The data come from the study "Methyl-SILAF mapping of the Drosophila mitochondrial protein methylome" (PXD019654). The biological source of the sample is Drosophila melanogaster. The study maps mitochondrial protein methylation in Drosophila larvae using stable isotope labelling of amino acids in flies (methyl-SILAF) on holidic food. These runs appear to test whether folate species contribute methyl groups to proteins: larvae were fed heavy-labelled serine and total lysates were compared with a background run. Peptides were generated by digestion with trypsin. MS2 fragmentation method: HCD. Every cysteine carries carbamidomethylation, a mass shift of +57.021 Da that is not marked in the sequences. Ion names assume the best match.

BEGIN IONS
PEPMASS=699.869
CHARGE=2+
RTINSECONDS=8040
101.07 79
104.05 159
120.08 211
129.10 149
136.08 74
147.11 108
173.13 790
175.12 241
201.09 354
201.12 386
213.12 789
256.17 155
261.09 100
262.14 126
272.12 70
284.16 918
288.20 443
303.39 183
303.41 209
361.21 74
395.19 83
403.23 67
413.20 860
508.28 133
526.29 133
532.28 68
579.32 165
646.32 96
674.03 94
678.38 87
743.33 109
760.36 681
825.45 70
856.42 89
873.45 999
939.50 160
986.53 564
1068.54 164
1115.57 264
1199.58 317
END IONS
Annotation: 175.12 [y1 +R]; 288.20 [y2 +L]; 403.23 [y3 +D]; 532.28 [y4 +E]; 646.32 [y5 +N]; 760.36 [y6 +N]; 873.45 [y7 +L]; 986.53 [y8 +I]; 1115.57 [y9 +E]; 213.12 [b2 +[+27.9949]-IA]; 284.16 [b3 +A]; 413.20 [b4 +E]; 526.29 [b5 +I]; 743.33 [y6-NH3]; 856.42 [y7-NH3]; 395.19 [b4-H2O]; 508.28 [b5-H2O]; 256.17 [a3]; 201.09 [int(AE)]; 272.12 [int(AAE)]
Call: [+27.9949]-IAAEILNNEDLR
Probability correct: 0.85
Other possibilities: none found
Elemental formula: C59H99N17O22
Calculated mass: 1397.7151 Da
Share of listed intensity explained: 66%
Neutral mass: 1397.723 Da